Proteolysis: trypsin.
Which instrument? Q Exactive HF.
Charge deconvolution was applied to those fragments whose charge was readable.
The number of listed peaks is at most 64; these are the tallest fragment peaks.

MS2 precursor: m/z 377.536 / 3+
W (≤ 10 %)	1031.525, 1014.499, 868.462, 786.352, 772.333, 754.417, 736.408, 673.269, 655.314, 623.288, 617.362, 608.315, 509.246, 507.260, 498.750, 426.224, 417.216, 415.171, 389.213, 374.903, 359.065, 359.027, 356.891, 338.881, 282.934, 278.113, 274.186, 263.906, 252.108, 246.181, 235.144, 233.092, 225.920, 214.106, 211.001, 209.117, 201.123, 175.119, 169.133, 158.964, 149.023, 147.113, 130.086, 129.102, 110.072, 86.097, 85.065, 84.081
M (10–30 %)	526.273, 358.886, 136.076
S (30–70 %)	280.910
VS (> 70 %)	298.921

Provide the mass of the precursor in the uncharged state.
1129.586 Da; that is (m/z − 1.00728) times 3.

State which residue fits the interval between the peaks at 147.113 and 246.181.
The residue matching the gap of 99.068 is valine (V), residue mass 99.068.

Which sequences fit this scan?
VYNHSNGIVK (confidence 99%)

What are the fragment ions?
84.081 = Imm-K-NH3 | 86.097 = Imm-L/I | 110.072 = Imm-H | 129.102 = y1-H2O | 130.086 = y1-NH3 | 136.076 = Imm-Y | 147.113 = y1 | 235.144 = a2 | 246.181 = y2 | 415.171 = int(YNH) | 426.224 = y8-NH3++ | 507.260 = y9-H2O++ | 617.362 = y6 | 736.408 = y7-H2O | 754.417 = y7 | 772.333 = b7 | 868.462 = y8 | 1014.499 = y9-NH3 | 1031.525 = y9

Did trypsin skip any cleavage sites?
No.

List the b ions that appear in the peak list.
b7.